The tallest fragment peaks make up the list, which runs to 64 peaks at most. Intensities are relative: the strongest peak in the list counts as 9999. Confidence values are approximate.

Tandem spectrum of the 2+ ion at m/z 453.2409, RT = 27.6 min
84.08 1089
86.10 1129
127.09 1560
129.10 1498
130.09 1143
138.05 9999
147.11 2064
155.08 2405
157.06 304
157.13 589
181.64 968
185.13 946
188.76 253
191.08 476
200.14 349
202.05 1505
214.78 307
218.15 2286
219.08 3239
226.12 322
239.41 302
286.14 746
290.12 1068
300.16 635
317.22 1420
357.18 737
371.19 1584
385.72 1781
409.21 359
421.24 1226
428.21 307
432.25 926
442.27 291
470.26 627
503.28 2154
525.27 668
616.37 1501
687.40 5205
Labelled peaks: imm K-NH3 at 84.08; imm L/I at 86.10; y1-H2O at 129.10; y1-NH3 at 130.09; y1 at 147.11; b2-CH4SO at 155.08; internal AL-CO at 157.13; internal AL at 185.13; a2 at 191.08; y2-H2O at 200.14; y2 at 218.15; b2 at 219.08; b3-CH4SO at 226.12; internal ADV at 286.14; b3 at 290.12; internal LAD at 300.16; y3 at 317.22; internal ADVA at 357.18; internal ALAD at 371.19; y8-NH3^2+ at 409.21; p-CH4SO^2+ at 421.24; y4 at 432.25; y5 at 503.28; b6-CH4SO at 525.27; y6 at 616.37; y7 at 687.40
Possible sequences:
#1 AM[+15.9949]ALADVAK	0.99
Modified residues: oxidation on M2 | Chemical formula: C38H68N10O13S | Monoisotopic mass: 904.4688 Da | Error: -1.7 ppm | Intensity explained: 66% | Cleavages seen: 7 of 8 | Source protein: ATP synthase subunit delta, chloroplastic (ATPD, Q9SSS9) | Location: 56-64 | Precursor neutral mass: 904.467 Da | Termini: one end was not made by the enzyme

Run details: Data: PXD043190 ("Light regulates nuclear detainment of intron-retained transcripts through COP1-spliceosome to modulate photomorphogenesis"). The specimen is from Arabidopsis thaliana. Sample conditions: genotype: DCS1 overexpression (YFP tag); treatment: immunoprecipitation bait DCS1 (YFP tag). Proteins were subjected to digestion with trypsin. Instrument = Orbitrap Fusion; fragmentation = HCD.